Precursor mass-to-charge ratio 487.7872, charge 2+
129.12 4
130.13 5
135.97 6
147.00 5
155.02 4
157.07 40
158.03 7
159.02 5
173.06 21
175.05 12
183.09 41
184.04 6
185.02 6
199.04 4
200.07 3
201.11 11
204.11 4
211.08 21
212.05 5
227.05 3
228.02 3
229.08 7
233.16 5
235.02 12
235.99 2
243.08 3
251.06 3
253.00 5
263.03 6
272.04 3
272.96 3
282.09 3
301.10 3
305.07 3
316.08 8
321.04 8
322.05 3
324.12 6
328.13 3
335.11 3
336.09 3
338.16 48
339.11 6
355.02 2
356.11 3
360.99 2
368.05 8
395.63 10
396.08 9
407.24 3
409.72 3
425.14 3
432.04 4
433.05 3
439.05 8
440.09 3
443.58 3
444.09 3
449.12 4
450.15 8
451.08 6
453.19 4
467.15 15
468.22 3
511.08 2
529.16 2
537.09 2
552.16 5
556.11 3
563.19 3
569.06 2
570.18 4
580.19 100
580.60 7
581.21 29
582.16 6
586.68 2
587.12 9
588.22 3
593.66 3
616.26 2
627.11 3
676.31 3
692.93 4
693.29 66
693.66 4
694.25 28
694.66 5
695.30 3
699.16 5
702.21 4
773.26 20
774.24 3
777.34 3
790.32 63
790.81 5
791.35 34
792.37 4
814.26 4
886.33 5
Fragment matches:
175.05: y_1
338.16: y_2
467.15: y_3
580.19: y_4
693.29: y_5
790.32: y_6
395.63: y_6^2
185.02: b_2
282.09: b_3
449.12: y_3-18
450.15: y_3-17
563.19: y_4-17
676.31: y_5-17
773.26: y_6-17
157.07: a_2
135.97: imm. Y
468.22: y_3 13C
774.24: y_6-17 13C
Putative IDs: {"AIPLLEYR": 0.99}
Modified residues: none | Precursor mass error: +0.2 ppm | Source protein: Phycobilisome linker polypeptide (Tery_3909, Q10XT2) | Residues: 2-9 | Neutral mass: 973.560 Da | Order taken from the database: A1-I2

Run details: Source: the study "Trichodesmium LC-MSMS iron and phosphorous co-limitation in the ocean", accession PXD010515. Organism: Trichodesmium erythraeum IMS101. Conditions of this sample: strain: IMS101. Protein digestion was performed with trypsin. Analysis was carried out on Orbitrap Fusion. Fragment masses are of low resolution, good to about 0.5 m/z.